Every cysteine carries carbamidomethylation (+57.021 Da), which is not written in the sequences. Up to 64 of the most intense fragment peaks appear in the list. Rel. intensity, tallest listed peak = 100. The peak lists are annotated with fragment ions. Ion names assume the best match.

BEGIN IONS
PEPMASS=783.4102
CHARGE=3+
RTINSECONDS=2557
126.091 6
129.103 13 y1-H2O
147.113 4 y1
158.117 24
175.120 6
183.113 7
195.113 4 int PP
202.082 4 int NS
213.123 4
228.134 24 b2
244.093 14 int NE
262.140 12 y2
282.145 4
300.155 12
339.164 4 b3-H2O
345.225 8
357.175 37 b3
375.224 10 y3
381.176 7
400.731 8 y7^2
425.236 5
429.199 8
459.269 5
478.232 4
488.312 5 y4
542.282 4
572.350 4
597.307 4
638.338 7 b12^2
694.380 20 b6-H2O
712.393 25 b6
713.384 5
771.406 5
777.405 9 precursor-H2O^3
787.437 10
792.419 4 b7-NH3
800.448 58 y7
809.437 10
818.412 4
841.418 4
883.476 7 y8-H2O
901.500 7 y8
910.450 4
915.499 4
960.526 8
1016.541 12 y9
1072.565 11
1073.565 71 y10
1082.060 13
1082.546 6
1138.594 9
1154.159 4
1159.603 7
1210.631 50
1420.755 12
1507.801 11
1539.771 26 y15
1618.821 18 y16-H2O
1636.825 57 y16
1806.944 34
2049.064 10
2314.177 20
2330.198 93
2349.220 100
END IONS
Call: INEIKNPPPANSGN[Deamidated]TPNTLLDK (40%); INEIKNPPPAN[Deamidated]SGNTPNTLLDK (35%); INEIKNPPPANSGNTPNTLLDK at M+1 (20%)
Source protein: Merozoite surface protein 1 (MSP1, Q8I0U8) | Location: 337-358 | Species: Plasmodium falciparum | Measured neutral mass: 2347.209 Da

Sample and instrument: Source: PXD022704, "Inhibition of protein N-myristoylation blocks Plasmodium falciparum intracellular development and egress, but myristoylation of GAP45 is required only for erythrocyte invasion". The sample under study is from Plasmodium falciparum 3D7. Saponin-lysed parasites; YnMyr-labelled proteins clicked to AzTB biotin, neutravidin-enriched, reduced, alkylated, on-bead trypsin digested, StageTip desalted; nanoLC C18 50 cm, Q Exactive DDA HCD, label-free quantification. Experimental condition: strain: 3D7; material: schizont-stage parasites (saponin-lysed infected erythrocytes); treatment: vehicle (DMSO); time: 11 hours labelling, 34 to 45 hours post-invasion; medium: RPMI 1640 with Albumax II; extract: YnMyr-labelled proteins, neutravidin enriched. Enzyme used for proteolysis: trypsin. Instrument used: Q Exactive.